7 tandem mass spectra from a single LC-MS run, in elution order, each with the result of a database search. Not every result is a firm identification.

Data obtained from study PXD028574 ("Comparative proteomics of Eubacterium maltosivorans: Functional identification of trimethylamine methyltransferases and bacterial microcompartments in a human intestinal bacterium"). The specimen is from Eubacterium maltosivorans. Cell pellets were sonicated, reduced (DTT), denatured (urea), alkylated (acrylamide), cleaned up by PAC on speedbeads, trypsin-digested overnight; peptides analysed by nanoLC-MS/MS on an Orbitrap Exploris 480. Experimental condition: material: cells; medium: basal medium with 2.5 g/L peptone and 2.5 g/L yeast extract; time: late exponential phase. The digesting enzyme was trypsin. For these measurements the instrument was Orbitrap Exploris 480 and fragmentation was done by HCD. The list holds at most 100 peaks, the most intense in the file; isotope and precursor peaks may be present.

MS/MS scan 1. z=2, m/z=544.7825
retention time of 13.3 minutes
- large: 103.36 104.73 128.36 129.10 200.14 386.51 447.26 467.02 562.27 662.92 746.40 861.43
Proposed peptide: NLDAIDQATK
Match probability: 90%
Molecular formula: C45H77N13O18
Bonds covered: 4 of 9
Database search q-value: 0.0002
Protein: Uroporphyrinogen decarboxylase (CPZ25_002775, A0A4P9C6Q8)
Taxon: Eubacterium maltosivorans
Order taken from the database: N1-L2, A4-I5, Q7-K10
Fragment annotation: 129.10 [y1-18], 200.14 [a2], 447.26 [y4], 562.27 [y5], 746.40 [y7], 861.43 [y8]

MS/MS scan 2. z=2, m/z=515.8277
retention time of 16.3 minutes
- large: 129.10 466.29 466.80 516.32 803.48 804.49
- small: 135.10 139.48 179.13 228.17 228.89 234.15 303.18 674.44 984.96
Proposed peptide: VKELTLLSK
Match probability: 99%
Molecular formula: C47H87N11O14
Bonds covered: 4 of 8
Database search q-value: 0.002
Protein: Lysine--tRNA ligase (lysS, A0A4P9C887)
Taxon: Eubacterium maltosivorans
Order taken from the database: L4-L7, S8-K9
Fragment annotation: 129.10 [y1-18], 228.17 [b2], 234.15 [y2], 466.29 [y8^2+], 466.80 [y8^2+ isotope], 674.44 [y6], 803.48 [y7], 804.49 [y7 isotope]

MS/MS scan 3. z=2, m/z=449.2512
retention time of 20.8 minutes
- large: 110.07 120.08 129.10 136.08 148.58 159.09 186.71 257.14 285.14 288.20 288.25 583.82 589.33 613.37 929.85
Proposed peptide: HFPLDIR
Match probability: 75%
Fragment annotation: 110.07 [immonium H], 120.08 [immonium F], 257.14 [a2], 285.14 [b2], 288.20 [y2], 613.37 [y5]

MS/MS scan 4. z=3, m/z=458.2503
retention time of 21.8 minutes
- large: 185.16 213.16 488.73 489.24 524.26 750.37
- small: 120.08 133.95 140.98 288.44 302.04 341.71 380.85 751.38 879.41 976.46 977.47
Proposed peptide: VLIAPEGAHFYR
Match probability: 90%
Molecular formula: C65H97N17O16
Bonds covered: 5 of 11
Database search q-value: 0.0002
Protein: Nitroreductase Nfs (CPZ25_019165, A0A4P9CEK8)
Taxon: Eubacterium maltosivorans
Order taken from the database: V1-L2, G7-R12
Fragment annotation: 120.08 [immonium F], 185.16 [a2], 213.16 [b2], 488.73 [y8^2+], 489.24 [y8^2+ isotope], 524.26 [y9^2+], 750.37 [y6], 879.41 [y7], 976.46 [y8]

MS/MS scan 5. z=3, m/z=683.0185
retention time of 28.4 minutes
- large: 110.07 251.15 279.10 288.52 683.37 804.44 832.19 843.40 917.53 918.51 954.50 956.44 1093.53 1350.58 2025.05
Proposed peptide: LHANYELLHLPDNIDNR
Match probability: 60%
Fragment annotation: 110.07 [immonium H], 251.15 [b2], 843.40 [y7], 954.50 [b8], 1093.53 [y9]

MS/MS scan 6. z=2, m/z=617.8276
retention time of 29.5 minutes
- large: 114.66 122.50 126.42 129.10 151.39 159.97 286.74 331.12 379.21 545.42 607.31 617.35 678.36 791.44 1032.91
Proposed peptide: SGADIIAIDGFR
Match probability: 90%
Molecular formula: C54H87N15O18
Bonds covered: 5 of 11
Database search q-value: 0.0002
Protein: glutamate synthase (NADPH) (CPZ25_011220, A0A4V1GM32)
Taxon: Eubacterium maltosivorans
Order taken from the database: S1-D4, I8-D9, G10-R12
Fragment annotation: 331.12 [b4], 379.21 [y3], 607.31 [y5], 678.36 [y6], 791.44 [y7]

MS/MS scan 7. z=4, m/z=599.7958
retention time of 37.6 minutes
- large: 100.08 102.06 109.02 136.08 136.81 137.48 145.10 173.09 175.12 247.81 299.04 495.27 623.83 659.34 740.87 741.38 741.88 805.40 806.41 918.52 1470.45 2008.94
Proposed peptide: TALSDAEVEYAEQAGHLWHIR
Match probability: 90%
Molecular formula: C106H158N30O34
Bonds covered: 8 of 20
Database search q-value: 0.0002
Protein: Valine--tRNA ligase (valS, A0A4P9C404)
Taxon: Eubacterium maltosivorans
Order taken from the database: T1-A2, L3-V8, E12-Q13, G15-I20
Fragment annotation: 102.06 [immonium E], 136.08 [immonium Y], 145.10 [a2], 173.09 [b2], 175.12 [y1], 495.27 [y8^2+], 623.83 [y10^2+], 659.34 [y11^2+], 740.87 [y12^2+], 741.38 [y12^2+ isotope], 741.88 [y12^2+ 2nd isotope], 805.40 [y13^2+], 918.52 [y7]